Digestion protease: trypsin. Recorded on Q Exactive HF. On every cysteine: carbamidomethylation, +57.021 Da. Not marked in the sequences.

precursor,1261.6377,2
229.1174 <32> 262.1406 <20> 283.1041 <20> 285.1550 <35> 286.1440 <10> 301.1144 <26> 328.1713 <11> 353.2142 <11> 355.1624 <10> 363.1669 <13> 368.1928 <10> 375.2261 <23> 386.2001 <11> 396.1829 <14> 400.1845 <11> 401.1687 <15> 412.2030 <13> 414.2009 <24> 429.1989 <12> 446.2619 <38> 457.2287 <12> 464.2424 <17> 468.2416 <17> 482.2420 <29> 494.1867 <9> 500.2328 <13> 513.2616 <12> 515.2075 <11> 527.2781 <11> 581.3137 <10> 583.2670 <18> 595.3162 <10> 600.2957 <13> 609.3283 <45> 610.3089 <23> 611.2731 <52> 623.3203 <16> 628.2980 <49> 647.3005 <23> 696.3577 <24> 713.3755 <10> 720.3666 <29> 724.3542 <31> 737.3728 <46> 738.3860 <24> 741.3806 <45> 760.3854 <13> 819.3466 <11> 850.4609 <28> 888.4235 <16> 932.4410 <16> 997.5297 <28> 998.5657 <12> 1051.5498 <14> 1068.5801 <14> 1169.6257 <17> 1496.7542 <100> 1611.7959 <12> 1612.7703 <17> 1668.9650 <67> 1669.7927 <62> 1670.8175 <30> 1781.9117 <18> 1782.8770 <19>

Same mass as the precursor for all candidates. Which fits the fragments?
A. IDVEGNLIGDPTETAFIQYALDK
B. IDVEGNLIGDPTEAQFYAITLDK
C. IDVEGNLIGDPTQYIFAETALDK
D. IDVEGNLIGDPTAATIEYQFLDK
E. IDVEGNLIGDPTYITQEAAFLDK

A. Ion types: b and y; matched: 16 for A, 10 for B, 10 for C, 9 for D and 9 for E.

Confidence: 99%
Assignments: [(229.1174, "b2"), (262.1406, "y2"), (283.1041, "int EGN-H2O"), (285.1550, "int GNL"), (301.1144, "int EGN"), (363.1669, "int QYA"), (375.2261, "y3"), (400.1845, "int VEGN"), (401.1687, "int DVEG"), (414.2009, "int EGNL"), (429.1989, "int PTET"), (446.2619, "y4"), (457.2287, "b4"), (609.3283, "y5"), (611.2731, "b6-NH3"), (628.2980, "b6"), (720.3666, "y6-NH3"), (724.3542, "b7-NH3"), (737.3728, "y6"), (741.3806, "b7"), (850.4609, "y7"), (997.5297, "y8"), (1051.5498, "y9-NH3"), (1068.5801, "y9"), (1169.6257, "y10"), (1496.7542, "y13"), (1611.7959, "y14"), (1781.9117, "y16")]